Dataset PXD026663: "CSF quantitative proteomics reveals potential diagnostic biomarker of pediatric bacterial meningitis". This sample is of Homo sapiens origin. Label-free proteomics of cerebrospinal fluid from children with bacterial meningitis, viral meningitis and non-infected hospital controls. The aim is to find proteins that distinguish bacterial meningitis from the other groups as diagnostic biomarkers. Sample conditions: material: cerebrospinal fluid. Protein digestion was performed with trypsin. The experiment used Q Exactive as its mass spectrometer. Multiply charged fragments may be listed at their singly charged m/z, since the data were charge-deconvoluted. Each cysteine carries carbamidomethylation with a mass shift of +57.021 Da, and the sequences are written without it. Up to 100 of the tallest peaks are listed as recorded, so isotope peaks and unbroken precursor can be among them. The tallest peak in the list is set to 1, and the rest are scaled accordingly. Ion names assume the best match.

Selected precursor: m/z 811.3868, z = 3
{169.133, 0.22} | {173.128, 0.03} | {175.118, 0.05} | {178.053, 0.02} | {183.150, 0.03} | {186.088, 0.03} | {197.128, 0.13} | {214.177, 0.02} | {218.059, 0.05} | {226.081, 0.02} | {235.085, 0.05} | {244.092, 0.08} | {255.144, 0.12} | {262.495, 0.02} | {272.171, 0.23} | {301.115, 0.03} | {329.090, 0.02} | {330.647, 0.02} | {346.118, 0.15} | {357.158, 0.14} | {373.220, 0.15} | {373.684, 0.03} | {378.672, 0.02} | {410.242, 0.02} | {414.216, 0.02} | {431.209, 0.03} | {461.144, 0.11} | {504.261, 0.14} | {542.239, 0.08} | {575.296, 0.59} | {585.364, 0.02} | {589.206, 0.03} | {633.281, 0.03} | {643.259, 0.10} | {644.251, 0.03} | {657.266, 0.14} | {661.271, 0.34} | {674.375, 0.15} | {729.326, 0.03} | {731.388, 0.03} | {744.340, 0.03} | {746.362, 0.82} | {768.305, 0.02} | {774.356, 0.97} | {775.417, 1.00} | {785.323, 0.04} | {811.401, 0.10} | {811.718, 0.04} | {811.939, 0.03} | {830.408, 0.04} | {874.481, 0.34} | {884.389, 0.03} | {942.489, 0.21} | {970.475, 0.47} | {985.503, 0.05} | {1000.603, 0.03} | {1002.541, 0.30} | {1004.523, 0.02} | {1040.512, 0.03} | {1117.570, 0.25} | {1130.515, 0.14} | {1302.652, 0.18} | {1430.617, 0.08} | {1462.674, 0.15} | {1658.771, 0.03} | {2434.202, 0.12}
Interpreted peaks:
* 175.118 = y1+
* 272.171 = y2+
* 373.220 = y3+
* 504.261 = y4+
* 575.296 = y5+
* 674.375 = y6+
* 775.417 = y7+
* 874.481 = y8+
* 1002.541 = y9+
* 1117.570 = y10+
* 1302.652 = y12+
* 1462.674 = y13+
* 414.216 = b3+
* 661.271 = b5+
* 774.356 = b6+
* 970.475 = b8+
* 1130.515 = b9+
* 1430.617 = b12+
* 255.144 = y2-NH3+
* 985.503 = y9-NH3+
* 643.259 = b5-H2O+
* 644.251 = b5-NH3+
* 378.672 = b6-H2O++
* 633.281 = a5+
* 746.362 = a6+
* 942.489 = a8+
* 169.133 = int. PV-CO
* 186.088 = int. GQ
* 197.128 = int. PV
* 218.059 = int. CG
* 244.092 = int. QD
* 301.115 = int. GQD
* 346.118 = int. CGQ
* 357.158 = int. PVC
* 461.144 = int. CGQD
* 542.239 = int. PVCGQ
* 657.266 = int. PVCGQD
Match: RQECSIPVCGQDQVTVAMTPR
Confidence in the match: almost certain, 99%
Not ruled out: -
Formula: C98H166N32O34S3; Calculated mass: 2431.1406 Da; Mass error: -0.8 ppm; Bond coverage: 15 of 20; Protein: Prothrombin (F2, P00734); Residues: 178-198; Neutral mass: 2431.139 Da